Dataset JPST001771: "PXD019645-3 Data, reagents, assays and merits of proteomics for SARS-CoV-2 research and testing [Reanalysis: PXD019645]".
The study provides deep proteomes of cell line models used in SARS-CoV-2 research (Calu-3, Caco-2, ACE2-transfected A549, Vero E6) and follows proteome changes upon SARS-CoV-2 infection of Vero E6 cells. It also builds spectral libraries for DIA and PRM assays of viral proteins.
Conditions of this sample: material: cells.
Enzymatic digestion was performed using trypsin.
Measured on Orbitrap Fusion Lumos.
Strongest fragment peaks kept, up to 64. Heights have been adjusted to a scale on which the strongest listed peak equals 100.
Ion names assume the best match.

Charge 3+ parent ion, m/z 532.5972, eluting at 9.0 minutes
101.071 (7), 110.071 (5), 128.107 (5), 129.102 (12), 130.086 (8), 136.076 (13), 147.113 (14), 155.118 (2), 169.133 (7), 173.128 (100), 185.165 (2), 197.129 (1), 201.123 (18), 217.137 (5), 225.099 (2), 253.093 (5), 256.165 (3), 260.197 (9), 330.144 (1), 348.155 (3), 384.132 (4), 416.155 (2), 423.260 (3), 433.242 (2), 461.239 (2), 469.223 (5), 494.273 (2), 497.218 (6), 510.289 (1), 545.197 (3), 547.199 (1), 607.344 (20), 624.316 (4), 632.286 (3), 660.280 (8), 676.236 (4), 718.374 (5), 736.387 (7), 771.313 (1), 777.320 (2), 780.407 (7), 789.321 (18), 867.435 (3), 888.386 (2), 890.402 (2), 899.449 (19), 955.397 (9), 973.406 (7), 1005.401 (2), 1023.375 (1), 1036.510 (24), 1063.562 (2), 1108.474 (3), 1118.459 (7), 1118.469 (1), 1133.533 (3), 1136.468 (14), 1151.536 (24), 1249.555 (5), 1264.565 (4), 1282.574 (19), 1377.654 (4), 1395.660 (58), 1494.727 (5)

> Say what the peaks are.
ion	m/z
y1 +K	147.113
y2 +I	260.197
y3 +Y	423.260
y4 +S	510.289
y5 +P	607.344
y6 +E	736.387
y7 +Y	899.449
y8 +H	1036.510
y9 +D	1151.536
y10 +M	1282.574
y11 +L	1395.660
y12 +V	1494.727
b2 +TV	201.123
y1-18	129.102
y1-17	130.086
y6-18	718.374
y9-18	1133.533
y10-18	1264.565
y11-18	1377.654
a2	173.128
int DH-28	225.099
int DH	253.093
int PSY-18	330.144
int PSY	348.155
int MDH	384.132
int DHY	416.155
int PSYI	461.239
int LMDH	497.218
int DHYE	545.197
int MDHY	547.199
imm(H)	110.071
imm(Y)	136.076

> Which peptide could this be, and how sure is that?
TVLMDHYEPSYIK
Reliability: 99%

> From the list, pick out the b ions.
b2.

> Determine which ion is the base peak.
For m/z 173.128, the assignment is a2: the first 2 residues (TV), charge 1+, minus CO.